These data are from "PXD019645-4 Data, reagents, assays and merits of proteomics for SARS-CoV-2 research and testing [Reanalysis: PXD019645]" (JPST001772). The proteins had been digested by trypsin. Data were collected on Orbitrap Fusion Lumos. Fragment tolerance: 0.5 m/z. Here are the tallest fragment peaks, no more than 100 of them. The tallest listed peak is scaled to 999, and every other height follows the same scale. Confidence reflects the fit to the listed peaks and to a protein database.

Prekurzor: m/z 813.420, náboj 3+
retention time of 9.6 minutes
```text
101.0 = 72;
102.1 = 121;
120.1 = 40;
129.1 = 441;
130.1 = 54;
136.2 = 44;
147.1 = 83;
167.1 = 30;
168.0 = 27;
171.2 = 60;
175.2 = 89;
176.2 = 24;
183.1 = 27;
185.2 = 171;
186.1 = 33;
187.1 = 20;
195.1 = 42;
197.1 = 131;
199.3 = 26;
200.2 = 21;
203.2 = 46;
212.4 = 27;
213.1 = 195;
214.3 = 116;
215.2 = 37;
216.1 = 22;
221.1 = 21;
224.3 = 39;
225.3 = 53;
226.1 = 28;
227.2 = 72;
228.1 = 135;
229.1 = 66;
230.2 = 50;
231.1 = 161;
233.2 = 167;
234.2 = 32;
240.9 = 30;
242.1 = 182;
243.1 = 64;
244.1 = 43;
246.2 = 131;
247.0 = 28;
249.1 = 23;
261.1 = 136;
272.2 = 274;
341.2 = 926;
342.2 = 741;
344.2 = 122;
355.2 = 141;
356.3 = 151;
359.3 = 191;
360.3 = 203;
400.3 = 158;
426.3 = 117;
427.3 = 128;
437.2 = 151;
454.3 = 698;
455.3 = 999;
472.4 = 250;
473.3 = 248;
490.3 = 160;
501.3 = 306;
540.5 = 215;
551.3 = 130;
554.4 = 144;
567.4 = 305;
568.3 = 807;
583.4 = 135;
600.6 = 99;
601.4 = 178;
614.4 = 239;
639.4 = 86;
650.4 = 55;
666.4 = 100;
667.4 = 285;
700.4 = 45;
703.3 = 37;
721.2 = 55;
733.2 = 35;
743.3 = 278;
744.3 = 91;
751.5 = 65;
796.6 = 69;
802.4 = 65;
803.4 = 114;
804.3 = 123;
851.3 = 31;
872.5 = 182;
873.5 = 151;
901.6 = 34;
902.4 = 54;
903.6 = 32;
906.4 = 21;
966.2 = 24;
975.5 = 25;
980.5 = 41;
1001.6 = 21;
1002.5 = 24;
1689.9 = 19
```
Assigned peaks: {"175.2": "y_1 +R", "272.2": "y_2 +P", "400.3": "y_3 +K", "501.3": "y_4 +T", "614.4": "y_5 +L", "743.3": "y_6 +E", "872.5": "y_7 +E", "437.2": "y_7++", "1001.6": "y_8 +E", "242.1": "b_2 +KL", "195.1": "b_3++ +F", "490.3": "b_4 +T", "851.3": "b_7 +PYT", "426.3": "b_7++", "980.5": "b_8 +E", "101.0": "a_1", "120.1": "immonium F", "136.2": "immonium Y", "744.3": "y_6 M+1"}
ID: KLFTPYTETEINEEELTKPR (0.99)
Modifications: none; Elemental formula: C109H172N26O37; Theoretical neutral mass: 2437.2377 Da; Matched intensity: 18%; Measured neutral mass: 2437.238 Da